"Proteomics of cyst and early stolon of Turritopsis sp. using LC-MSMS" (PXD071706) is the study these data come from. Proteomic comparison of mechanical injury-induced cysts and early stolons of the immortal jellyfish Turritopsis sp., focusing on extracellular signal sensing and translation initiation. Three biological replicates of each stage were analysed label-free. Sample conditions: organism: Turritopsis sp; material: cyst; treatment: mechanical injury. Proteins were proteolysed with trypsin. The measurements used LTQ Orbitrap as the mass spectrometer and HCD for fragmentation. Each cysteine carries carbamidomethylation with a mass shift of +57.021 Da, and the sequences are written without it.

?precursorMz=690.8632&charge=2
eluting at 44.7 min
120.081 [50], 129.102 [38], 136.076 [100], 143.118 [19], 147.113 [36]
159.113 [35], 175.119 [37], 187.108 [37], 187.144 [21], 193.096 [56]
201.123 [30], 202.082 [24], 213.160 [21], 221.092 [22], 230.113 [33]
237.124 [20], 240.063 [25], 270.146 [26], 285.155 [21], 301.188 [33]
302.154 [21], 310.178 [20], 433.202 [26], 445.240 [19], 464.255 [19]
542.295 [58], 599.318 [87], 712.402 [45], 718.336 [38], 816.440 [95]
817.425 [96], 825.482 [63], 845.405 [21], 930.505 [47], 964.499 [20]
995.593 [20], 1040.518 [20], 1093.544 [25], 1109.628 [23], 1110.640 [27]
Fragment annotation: 175.119 (y1+ +R), 718.336 (y6+), 1093.544 (y9+ +YLV), 187.108 (b2+ +SV), 270.146 (b3-H2O+), 433.202 (b4-H2O+), 159.113 (a2+), 136.076 (imm Y)
Interpretation: SVTYLVLDEADR
Posterior probability: 85%
Share of listed intensity explained: 22%; Neutral mass: 1379.712 Da; Stretches of unproven order: S1-V2, Y4-V6, L7-D11